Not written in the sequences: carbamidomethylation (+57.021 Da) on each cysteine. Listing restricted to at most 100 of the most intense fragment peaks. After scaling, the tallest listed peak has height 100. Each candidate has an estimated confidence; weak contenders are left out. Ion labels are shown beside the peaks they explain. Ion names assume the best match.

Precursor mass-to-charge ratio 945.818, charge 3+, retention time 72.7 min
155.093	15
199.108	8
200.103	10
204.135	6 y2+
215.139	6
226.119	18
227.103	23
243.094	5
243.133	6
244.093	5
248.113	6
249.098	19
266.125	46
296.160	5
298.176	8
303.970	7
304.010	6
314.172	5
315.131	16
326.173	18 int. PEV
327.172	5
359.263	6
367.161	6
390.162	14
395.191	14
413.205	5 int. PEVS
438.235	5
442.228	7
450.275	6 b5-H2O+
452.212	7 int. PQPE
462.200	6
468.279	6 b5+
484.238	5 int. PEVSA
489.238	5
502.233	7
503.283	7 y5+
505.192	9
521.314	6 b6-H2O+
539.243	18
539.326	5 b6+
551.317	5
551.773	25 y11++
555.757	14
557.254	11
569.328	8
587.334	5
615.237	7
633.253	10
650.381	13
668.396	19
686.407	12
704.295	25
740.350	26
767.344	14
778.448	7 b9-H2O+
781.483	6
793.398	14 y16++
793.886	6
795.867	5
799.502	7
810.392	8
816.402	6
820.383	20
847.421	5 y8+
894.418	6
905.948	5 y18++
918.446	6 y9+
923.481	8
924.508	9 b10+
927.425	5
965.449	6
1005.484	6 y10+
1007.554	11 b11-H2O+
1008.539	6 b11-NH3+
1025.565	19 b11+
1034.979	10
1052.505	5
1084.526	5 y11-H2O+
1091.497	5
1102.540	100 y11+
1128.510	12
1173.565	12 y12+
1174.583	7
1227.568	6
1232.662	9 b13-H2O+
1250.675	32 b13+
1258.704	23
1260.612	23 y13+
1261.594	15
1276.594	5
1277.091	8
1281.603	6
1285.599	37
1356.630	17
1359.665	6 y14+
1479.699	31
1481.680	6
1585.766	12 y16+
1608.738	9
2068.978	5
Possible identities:
  PGLTVAGSIQTPQPEVSAPSANTEGLEGK	99%
Modified residues: none
Calculated mass: 2834.4298 Da
Cleavages seen: 14 of 28
Source protein: AHNAK nucleoprotein (AHNAK, A0A3Q1NE82)
Position in protein: 343-371
Order taken from the database: P1-V5, G7-Q10, P12-Q13, P14-E15, N22-E24, G25-E27, G28-K29

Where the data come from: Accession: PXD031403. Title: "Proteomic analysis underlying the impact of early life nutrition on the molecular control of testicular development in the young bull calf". Sample origin: Bos taurus. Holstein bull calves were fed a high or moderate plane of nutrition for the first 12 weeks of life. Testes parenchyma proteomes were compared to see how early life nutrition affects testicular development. Digestion of the proteins employed trypsin. Which instrument and fragmentation? Q Exactive and HCD.